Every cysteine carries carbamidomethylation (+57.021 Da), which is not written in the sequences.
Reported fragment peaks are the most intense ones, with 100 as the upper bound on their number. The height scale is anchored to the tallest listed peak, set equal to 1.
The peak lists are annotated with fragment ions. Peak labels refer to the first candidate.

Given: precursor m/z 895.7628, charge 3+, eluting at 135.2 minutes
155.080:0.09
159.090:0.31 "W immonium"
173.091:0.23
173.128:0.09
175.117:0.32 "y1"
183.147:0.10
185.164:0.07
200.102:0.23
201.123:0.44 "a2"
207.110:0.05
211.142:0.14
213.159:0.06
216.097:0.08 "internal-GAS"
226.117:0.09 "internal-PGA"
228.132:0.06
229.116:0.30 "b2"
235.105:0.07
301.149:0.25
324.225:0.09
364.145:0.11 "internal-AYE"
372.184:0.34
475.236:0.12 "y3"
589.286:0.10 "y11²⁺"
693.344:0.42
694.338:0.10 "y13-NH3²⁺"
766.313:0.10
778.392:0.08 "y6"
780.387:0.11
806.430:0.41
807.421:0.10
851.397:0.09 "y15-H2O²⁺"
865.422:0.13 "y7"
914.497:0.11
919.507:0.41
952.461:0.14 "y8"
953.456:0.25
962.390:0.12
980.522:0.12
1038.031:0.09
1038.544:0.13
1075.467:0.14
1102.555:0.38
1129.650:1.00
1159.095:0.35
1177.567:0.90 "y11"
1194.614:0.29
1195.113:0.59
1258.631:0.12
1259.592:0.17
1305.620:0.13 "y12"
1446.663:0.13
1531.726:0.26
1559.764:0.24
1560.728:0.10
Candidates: {"DIIFENAYEWVQPGASSFGVNWR": "very likely"}
Elemental formula: C125H173N31O36
Intensity explained: 30%
Bonds covered: 8 of 22
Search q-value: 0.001

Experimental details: Digestion protease: trypsin. Tandem mass spectra were obtained on Q Exactive.